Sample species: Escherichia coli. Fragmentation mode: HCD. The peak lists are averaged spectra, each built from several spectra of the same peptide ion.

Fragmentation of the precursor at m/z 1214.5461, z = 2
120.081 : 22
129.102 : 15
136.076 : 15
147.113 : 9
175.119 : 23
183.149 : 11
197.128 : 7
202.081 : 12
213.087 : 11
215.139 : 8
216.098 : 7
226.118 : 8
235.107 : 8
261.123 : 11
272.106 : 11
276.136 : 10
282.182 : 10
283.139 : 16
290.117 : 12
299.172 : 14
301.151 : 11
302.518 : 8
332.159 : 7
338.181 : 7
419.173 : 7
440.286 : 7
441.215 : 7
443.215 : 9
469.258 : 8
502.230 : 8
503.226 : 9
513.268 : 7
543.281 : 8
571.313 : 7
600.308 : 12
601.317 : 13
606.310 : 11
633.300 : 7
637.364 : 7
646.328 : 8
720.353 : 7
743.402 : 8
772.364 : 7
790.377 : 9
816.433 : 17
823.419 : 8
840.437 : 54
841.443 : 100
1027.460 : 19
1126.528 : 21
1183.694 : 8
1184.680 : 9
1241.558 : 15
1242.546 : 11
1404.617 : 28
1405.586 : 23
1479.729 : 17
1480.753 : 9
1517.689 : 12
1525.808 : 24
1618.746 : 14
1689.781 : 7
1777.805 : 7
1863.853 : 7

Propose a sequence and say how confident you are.
MASFQSSATIYDVC(+57.02)FNHFFR
Confidence: confident

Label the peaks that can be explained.
mz,ion
120.081,Imm-F
136.076,Imm-Y
175.119,y1+
272.106,b3-H2O+
290.117,b3+
419.173,b4-H2O+
469.258,y3+
606.310,y4+
720.353,y5+
1027.460,y7+
1126.528,y8+
1241.558,y9+
1242.546,y9+ M+1
1404.617,y10+
1517.689,y11+
1618.746,y12+
1689.781,y13+
1863.853,y15+

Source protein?
Pyruvate dehydrogenase E1 component (aceE, P0AFG8), residues 108 to 127.

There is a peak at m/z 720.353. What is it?
The peak at m/z 720.353 is assigned to y5+, which represents the last 5 residues (NHFFR), charge 1+.

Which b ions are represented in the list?
b3.